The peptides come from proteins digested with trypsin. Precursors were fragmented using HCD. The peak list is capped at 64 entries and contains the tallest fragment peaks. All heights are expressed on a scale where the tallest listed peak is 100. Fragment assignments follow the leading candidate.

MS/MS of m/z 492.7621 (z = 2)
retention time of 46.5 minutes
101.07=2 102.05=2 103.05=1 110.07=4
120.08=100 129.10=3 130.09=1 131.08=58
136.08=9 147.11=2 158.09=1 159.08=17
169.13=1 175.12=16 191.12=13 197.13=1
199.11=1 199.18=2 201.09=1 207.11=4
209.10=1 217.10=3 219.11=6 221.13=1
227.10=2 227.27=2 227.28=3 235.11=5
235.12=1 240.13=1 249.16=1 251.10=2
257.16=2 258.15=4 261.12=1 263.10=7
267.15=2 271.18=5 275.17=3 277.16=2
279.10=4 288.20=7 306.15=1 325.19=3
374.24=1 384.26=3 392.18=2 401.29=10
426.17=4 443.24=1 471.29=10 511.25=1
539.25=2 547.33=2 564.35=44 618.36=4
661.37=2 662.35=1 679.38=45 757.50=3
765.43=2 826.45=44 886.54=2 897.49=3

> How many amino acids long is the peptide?
A total of 8 residues.

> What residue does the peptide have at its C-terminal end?
Arginine, written R.

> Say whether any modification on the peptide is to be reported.
No modification to report.

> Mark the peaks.
y1 +R 175.12, y2 +L 288.20, y3 +L 401.29, y4 +Y 564.35, y5 +D 679.38, y6 +F 826.45, b2 +AS 159.08, b3 +F 306.15, y1-NH3 158.09, y2-NH3 271.18, y3-NH3 384.26, y4-NH3 547.33, y5-H2O 661.37, y5-NH3 662.35, a2 131.08, internal SF-CO 207.11, internal SF-H2O 217.10, internal SF 235.11, internal YL-CO 249.16, internal DY-CO 251.10, internal FD 263.10, internal YL 277.16, internal DY 279.10, internal DYL 392.18, internal FDY 426.17, internal FDYL 539.25, F immonium 120.08, Y immonium 136.08

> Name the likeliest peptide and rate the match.
- ASFDYLLR | 0.99

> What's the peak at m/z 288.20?
The ion y2 accounts for m/z 288.20: the last 2 residues (LR), charge 1+.